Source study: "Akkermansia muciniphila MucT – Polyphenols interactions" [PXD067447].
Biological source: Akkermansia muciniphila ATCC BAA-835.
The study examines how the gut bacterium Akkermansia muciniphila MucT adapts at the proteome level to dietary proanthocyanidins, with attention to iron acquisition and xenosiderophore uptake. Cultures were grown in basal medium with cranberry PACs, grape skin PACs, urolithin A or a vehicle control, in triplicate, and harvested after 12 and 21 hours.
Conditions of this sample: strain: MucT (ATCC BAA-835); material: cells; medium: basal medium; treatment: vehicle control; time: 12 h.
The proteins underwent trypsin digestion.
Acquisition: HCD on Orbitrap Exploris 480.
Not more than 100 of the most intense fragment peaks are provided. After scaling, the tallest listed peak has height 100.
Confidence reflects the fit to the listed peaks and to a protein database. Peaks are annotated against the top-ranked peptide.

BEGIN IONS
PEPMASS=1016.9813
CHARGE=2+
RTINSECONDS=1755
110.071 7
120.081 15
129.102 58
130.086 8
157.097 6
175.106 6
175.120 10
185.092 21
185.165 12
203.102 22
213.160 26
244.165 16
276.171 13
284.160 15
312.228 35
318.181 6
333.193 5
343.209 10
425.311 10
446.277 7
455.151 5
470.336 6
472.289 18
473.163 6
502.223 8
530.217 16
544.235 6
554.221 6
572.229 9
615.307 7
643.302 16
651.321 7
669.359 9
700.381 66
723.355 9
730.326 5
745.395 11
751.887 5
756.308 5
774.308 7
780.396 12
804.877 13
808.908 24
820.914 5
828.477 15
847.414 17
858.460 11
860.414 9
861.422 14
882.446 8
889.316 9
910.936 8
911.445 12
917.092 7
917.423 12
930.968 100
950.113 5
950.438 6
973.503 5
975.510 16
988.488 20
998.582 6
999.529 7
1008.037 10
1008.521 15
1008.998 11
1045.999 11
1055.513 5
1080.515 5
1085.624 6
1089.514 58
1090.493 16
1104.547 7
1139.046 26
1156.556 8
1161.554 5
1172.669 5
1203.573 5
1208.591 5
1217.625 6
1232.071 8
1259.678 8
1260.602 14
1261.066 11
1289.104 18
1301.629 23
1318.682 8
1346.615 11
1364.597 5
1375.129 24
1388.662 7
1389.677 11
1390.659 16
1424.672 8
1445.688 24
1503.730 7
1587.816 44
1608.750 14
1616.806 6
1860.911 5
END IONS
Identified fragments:
244.165	y2 +PK
669.359	y6
1055.513	y10
1156.556	y11 +T
1390.659	y13 +SF
1503.730	y14 +L
820.914	y15++ +H
530.217	b4
643.302	b5 +L
730.326	b6 +S
1364.597	b12
129.102	y1-H2O
130.086	y1-NH3
1346.615	b12-H2O
502.223	a4
615.307	a5
110.071	immonium H
120.081	immonium F
Call: MNFHLSFTTGNNPEQAPK
Reliability: 90%
Alternative assignments: none found
Elemental formula: C89H133N25O28S
Mass error: +0.4 ppm
Bonds covered: 8 of 17
Species: Akkermansia muciniphila
Neutral mass: 2031.948 Da
Order not shown by the fragments: M1-F3, T9-N12, P13-A16, P17-K18
Probable co-eluting peptide: VIVIYGSPNDKPFMEPAR (2+), giving y1 175.120, b2 213.160, b3 312.228, y3 343.209, b4 425.311, y7 847.414, y8 975.510, y11 1301.629, y12 1388.662, y13 1445.688, y14 1608.750